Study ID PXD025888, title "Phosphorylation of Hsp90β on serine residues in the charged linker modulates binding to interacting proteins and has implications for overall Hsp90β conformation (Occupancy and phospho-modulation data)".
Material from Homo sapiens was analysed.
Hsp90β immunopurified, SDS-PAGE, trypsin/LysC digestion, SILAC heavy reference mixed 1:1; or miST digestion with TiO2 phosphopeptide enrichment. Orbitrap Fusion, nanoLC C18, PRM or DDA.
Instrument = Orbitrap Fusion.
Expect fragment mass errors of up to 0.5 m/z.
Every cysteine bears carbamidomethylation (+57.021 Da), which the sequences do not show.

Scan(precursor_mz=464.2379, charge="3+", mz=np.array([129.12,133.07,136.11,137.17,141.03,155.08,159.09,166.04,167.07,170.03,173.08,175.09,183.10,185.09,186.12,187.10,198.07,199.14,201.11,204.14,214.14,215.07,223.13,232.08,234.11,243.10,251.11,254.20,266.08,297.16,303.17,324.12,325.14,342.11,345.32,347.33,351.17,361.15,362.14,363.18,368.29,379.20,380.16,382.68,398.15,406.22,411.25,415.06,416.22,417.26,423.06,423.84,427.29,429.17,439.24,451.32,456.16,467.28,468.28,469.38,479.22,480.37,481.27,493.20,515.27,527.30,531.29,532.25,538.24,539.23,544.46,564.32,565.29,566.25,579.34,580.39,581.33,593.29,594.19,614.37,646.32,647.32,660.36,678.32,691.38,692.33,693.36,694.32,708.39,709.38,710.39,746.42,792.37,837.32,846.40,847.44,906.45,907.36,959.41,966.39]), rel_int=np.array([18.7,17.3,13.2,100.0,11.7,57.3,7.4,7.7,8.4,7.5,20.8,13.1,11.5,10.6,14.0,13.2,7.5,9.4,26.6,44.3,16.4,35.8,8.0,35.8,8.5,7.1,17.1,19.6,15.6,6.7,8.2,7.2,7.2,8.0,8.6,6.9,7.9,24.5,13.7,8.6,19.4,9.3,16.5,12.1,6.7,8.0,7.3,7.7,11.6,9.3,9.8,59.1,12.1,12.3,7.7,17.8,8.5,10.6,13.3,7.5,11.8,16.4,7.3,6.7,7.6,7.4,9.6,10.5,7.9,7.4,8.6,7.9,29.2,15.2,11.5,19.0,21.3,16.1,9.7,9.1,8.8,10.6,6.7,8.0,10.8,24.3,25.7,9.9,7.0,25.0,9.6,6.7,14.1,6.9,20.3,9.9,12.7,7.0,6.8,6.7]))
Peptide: ACAELHQNVNVK[Label:13C(6)15N(2)]
Certainty: very strong, 99%
Mods: a heavy SILAC label on K12
Molecular formula: C51[13C]6H95N17[15N]2O19S
Theoretical neutral mass: 1389.6914 Da
Precursor error: +0.3 ppm
Bonds covered: 11 of 11
Source protein: Vacuolar protein sorting-associated protein 35 (VPS35, Q96QK1)
Residues: 285-296
Fragment annotation:
| m/z | ion |
|---|---|
| 137.17 | y1-H2O |
| 155.08 | y1 |
| 204.14 | a2 |
| 232.08 | b2 |
| 254.20 | y2 |
| 303.17 | b3 |
| 351.17 | y3-NH3 |
| 368.29 | y3 |
| 423.84 | y7++ |
| 467.28 | y4 |
| 480.37 | y8++ |
| 527.30 | b5-H2O |
| 564.32 | y5-NH3 |
| 580.39 | y10++ |
| 581.33 | y5 |
| 660.36 | y11++ |
| 709.38 | y6 |
| 710.39 | y6 iso1 |
| 792.37 | b7-H2O |
| 846.40 | y7 |
| 847.44 | y7 iso1 |
| 959.41 | y8 |